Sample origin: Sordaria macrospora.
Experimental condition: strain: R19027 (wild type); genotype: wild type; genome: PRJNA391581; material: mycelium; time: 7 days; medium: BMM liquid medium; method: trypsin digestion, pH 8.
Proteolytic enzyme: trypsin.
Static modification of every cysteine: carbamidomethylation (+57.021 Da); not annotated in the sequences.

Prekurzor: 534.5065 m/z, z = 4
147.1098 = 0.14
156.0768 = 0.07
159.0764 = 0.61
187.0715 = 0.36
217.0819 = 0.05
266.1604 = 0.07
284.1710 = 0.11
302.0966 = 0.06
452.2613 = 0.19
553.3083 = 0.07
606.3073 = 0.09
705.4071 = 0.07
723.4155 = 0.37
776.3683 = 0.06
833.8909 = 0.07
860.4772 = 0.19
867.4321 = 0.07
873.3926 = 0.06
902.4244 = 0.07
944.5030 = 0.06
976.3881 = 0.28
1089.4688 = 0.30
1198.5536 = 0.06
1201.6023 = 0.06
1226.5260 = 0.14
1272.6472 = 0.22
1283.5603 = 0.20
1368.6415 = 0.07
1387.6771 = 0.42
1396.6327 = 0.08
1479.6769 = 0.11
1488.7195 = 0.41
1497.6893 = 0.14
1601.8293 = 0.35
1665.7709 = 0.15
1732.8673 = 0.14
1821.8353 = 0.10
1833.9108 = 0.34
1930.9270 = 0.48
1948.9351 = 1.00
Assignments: y2 +HK = 284.1710, y4 +PA = 452.2613, y5 +T = 553.3083, y7 +GL = 723.4155, y8 +H = 860.4772, y15 = 1732.8673, y16 +T = 1833.9108, y17 +D = 1948.9351, b2 +GE = 187.0715, b3 +D = 302.0966, y2-H2O = 266.1604, y7-H2O = 705.4071, y17-H2O = 1930.9270, a2 = 159.0764, DT internal = 217.0819
Putative peptide: GEDTTEDREELHGLTPAHK (good)
Monoisotopic mass: 2133.9927 Da | Error: +2.0 ppm | Share of listed intensity explained: 52% | Cleavages seen: 8 of 18 | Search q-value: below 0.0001 | Protein: BHLH domain-containing protein (SMACR_03831, A0A8S8ZJ99) | Position in protein: 340-358 | Taxon: Sordaria macrospora | Precursor neutral mass: 2133.997 Da